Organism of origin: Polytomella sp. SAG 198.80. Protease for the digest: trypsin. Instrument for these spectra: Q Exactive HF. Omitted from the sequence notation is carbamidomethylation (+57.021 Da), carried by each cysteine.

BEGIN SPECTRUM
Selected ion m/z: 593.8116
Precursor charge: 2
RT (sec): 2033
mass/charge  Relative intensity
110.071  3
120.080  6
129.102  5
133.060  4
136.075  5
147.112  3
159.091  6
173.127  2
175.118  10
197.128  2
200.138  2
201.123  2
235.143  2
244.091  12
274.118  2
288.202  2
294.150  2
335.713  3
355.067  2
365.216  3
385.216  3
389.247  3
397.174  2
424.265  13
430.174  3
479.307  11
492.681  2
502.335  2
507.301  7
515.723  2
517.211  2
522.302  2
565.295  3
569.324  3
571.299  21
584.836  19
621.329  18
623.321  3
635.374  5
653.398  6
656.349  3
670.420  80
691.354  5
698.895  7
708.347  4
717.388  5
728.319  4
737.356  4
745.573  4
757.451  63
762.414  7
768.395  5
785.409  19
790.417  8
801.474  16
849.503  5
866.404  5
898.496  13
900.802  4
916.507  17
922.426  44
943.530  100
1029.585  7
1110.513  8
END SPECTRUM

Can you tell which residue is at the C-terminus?
R (arginine).

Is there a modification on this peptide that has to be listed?
No modifications to list.

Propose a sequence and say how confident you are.
DQWSPALTLR
Confidence in the match: very strong
Could also be: n/a

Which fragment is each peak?
159.091 imm. W
175.118 y(1)
244.091 b(2)
274.118 int. WS
288.202 y(2)
335.713 y(6)++
389.247 y(3)
430.174 b(3)
502.335 y(4)
653.398 y(6)-NH3
670.420 y(6)
757.451 y(7)
943.530 y(8)
Apparently also in the isolation window: RLDLASELLR, charge 2, m/z 593.35; its peaks: b(3) 385.216, b(7) 785.409, y(7) 801.474, b(8) 898.496, y(8) 916.507, y(9) 1029.585